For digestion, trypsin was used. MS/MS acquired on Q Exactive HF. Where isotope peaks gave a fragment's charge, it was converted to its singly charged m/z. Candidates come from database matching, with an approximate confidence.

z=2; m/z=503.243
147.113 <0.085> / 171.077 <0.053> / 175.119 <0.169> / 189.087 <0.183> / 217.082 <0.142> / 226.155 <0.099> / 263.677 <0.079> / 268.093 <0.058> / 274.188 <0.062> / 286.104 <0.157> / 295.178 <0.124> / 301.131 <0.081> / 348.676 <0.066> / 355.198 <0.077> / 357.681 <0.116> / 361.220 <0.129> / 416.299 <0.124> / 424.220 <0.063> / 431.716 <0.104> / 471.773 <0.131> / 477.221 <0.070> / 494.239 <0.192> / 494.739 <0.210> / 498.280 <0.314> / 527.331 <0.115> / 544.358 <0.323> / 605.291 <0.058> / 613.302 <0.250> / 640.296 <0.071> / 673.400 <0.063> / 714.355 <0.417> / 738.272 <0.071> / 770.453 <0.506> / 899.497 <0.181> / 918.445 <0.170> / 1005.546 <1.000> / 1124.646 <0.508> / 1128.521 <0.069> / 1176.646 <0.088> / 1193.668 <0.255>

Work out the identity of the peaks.
m/z 175.12: y1 +R
m/z 274.19: y2 +V
m/z 361.22: y3 +S
m/z 498.28: y4 +H
m/z 613.30: y5 +D
m/z 714.36: y6 +T
m/z 357.68: y6^2
m/z 918.45: y8 +GF
m/z 348.68: y6-H2O^2
m/z 494.24: p-H2O^2
m/z 494.74: p-H2O^2+i

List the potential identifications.
SGFTDHSVR, secure, 99%

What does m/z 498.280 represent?
The peak at m/z 498.280 is the ion y4, which here means the last 4 residues (HSVR), charge 1+.

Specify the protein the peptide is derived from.
5'-3' exoribonuclease 1 (Xrn1, P97789), residues 1270 to 1278.

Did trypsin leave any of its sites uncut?
Missed sites: 0.